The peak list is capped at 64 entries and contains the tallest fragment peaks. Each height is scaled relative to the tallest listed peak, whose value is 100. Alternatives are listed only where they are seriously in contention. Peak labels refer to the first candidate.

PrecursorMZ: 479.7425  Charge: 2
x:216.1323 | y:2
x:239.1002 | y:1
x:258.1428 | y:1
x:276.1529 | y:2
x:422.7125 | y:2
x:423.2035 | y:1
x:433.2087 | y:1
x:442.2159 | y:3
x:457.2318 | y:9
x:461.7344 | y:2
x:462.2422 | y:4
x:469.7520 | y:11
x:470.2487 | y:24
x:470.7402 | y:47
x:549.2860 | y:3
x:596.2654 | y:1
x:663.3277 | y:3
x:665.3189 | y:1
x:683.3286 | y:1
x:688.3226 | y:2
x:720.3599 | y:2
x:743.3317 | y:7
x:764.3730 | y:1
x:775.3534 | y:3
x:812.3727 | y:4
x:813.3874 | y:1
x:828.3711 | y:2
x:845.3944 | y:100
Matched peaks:
y2 +EK 276.1529
y8 845.3944
y8++ 423.2035
b5 457.2318
b7 +PE 683.3286
b8 +E 812.3727
y2-H2O 258.1428
y8-NH3 828.3711
b7-H2O 665.3189
p-H2O++ 470.7402
ID: LATGNPEEK
Conf.: 0.85
Other contenders: another sequence or form (prob. 0.15)
Error: -6.5 ppm
Share of listed intensity explained: 70%
Cleavages seen: 4 of 8
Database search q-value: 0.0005
Species: Flavobacterium johnsoniae
Measured neutral mass: 957.470 Da

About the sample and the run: The sample originates from Flavobacterium johnsoniae UW101. Sample conditions: strain: UW101; material: soluble fraction; extract: SDS-PAGE gel bands, trypsin digest. Peptides were produced with trypsin as the protease. The instrument used was Orbitrap Fusion Lumos.